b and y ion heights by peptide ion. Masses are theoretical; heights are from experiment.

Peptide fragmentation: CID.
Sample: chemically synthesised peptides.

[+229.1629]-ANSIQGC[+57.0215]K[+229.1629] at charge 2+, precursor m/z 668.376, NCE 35
- 301.207/16.7 "b1"
- 361.197/4.2 "y4++"
- 376.276/45.8 "y1"
- 415.250/18.8 "b2"
- 417.739/6.2 "y5++"
- 502.282/50.0 "b3"
- 536.306/27.1 "y2"
- 593.328/100.0 "y3"
- 615.366/75.0 "b4"
- 721.386/77.1 "y4"
- 743.425/52.1 "b5"
- 800.446/25.0 "b6"
- 834.471/35.4 "y5"
- 921.503/41.7 "y6"
- 960.477/29.2 "b7"
- 1035.545/47.9 "y7"

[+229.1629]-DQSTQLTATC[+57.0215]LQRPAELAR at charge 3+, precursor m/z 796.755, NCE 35
- 246.156/1.0 "y2"
- 345.197/20.0 "b1"
- 359.240/18.0 "y3"
- 406.741/1.0 "y7++"
- 470.770/3.0 "y8++"
- 473.256/11.0 "b2"
- 488.283/2.0 "y4"
- 527.312/3.0 "y9++"
- 559.320/3.0 "y5"
- 560.288/11.0 "b3"
- 607.327/3.0 "y10++"
- 656.373/50.0 "y6"
- 657.851/16.0 "y11++"
- 661.335/12.0 "b4"
- 693.370/7.0 "y12++"
- 743.893/14.0 "y13++"
- 789.394/8.0 "b5"
- 800.435/2.0 "y14++"
- 864.465/10.0 "y15++"
- 866.946/24.0 "b13++"
- 902.478/20.0 "b6"
- 915.472/16.0 "b14++"
- 940.532/2.0 "y8"
- 950.991/8.0 "b15++"
- 958.505/26.0 "y17++"
- 1003.526/13.0 "b7"
- 1015.512/100.0 "b16++"
- 1022.534/68.0 "y18++"
- 1053.616/2.0 "y9"
- 1072.054/24.0 "b17++"
- 1074.563/8.0 "b8"
- 1107.573/73.0 "b18++"
- 1175.611/6.0 "b9"
- 1213.647/1.0 "y10"
- 1335.641/2.0 "b10"
- 1448.725/3.0 "b11"
- 1576.784/2.0 "b12"

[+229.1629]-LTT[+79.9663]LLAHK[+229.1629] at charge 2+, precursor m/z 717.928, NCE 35
- 343.254/17.0 "b1"
- 376.276/55.0 "y1"
- 444.302/12.0 "b2"
- 496.281/2.0 "y6++"
- 513.335/57.0 "y2"
- 530.294/3.0 "b7++"
- 584.372/71.0 "y3"
- 625.316/8.0 "b3"
- 697.456/53.0 "y4"
- 738.400/5.0 "b4"
- 810.540/100.0 "y5"
- 851.484/39.0 "b5"
- 922.521/28.0 "b6"
- 991.554/2.0 "y6"
- 1059.580/16.0 "b7"
- 1092.602/5.0 "y7"

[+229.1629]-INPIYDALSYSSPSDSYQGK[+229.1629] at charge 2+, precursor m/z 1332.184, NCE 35
- 376.276/2.0 "y1"
- 433.297/9.0 "y2"
- 457.297/15.0 "b2"
- 554.350/6.0 "b3"
- 561.356/8.0 "y3"
- 642.817/2.0 "y10++"
- 667.434/14.0 "b4"
- 724.419/5.0 "y4"
- 811.451/69.0 "y5"
- 830.497/18.0 "b5"
- 859.925/2.0 "y14++"
- 926.478/8.0 "y6"
- 945.524/100.0 "b6"
- 998.971/2.0 "y16++"
- 1013.510/11.0 "y7"
- 1016.561/34.0 "b7"
- 1104.039/3.0 "y18++"
- 1110.563/66.0 "y8"
- 1129.646/36.0 "b8"
- 1161.060/6.0 "y19++"
- 1197.595/39.0 "y9"
- 1216.677/25.0 "b9"
- 1284.627/75.0 "y10"
- 1379.741/8.0 "b10"
- 1447.690/30.0 "y11"
- 1466.773/15.0 "b11"
- 1534.722/41.0 "y12"
- 1553.805/6.0 "b12"
- 1647.806/8.0 "y13"
- 1718.844/45.0 "y14"
- 1737.890/2.0 "b14"
- 1833.870/12.0 "y15"
- 1852.917/24.0 "b15"
- 1939.949/1.0 "b16"
- 1996.934/8.0 "y16"

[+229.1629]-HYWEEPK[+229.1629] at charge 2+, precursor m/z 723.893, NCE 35
- 366.210/2.0 "y4++"
- 367.229/33.0 "b1"
- 376.276/13.0 "y1"
- 473.328/100.0 "y2"
- 530.292/34.0 "b2"
- 602.371/18.0 "y3"
- 716.372/5.0 "b3"
- 731.414/12.0 "y4"
- 845.414/35.0 "b4"
- 917.493/49.0 "y5"
- 974.457/63.0 "b5"
- 1071.510/2.0 "b6"
- 1080.556/48.0 "y6"